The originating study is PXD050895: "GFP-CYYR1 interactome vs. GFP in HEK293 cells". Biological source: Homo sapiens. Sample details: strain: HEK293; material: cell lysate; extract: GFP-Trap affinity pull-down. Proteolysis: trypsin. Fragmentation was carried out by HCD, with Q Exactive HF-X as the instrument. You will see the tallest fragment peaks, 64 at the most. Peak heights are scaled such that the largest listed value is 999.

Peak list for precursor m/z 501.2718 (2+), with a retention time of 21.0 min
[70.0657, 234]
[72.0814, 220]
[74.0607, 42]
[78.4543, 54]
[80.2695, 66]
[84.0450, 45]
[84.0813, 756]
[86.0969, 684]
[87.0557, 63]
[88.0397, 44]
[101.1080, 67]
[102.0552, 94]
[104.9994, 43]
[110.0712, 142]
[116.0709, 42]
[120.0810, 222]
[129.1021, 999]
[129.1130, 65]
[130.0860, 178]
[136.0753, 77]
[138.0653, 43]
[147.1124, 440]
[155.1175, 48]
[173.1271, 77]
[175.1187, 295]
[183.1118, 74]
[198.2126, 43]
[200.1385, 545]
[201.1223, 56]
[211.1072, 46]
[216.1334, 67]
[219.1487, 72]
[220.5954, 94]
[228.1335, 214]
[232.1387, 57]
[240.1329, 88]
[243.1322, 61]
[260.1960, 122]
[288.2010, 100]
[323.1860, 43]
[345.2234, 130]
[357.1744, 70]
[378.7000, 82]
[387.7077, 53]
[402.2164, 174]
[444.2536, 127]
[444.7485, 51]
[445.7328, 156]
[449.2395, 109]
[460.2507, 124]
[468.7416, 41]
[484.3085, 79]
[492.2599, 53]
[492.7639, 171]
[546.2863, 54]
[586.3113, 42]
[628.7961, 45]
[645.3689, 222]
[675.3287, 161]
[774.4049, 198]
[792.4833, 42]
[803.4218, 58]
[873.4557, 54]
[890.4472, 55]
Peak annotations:
mz,ion
175.1187,y1
232.1387,y2
345.2234,y3
460.2507,y4
645.3689,y6
323.1860,y6++
774.4049,y7
387.7077,y7++
444.2536,y8++
228.1335,b2
357.1744,b3
378.7000,y7-H2O++
211.1072,b2-NH3
87.0557,a1
200.1385,a2
492.2599,precursor-H2O++
492.7639,precursor-NH3++
84.0450,imm E-H2O
84.0813,imm K-NH3
86.0969,imm L/I
88.0397,imm D
101.1080,imm K
102.0552,imm E
129.1130,imm R
Call: NLEGKDIGR - 0.99
Mods: none
Formula: C41H72N14O15
Theoretical neutral mass: 1000.5302 Da
Mass error: -1.1 ppm
Bonds covered: 7 of 8
Protein match: DNA repair and recombination protein RAD54B (RAD54B, Q9Y620)
Organism: Homo sapiens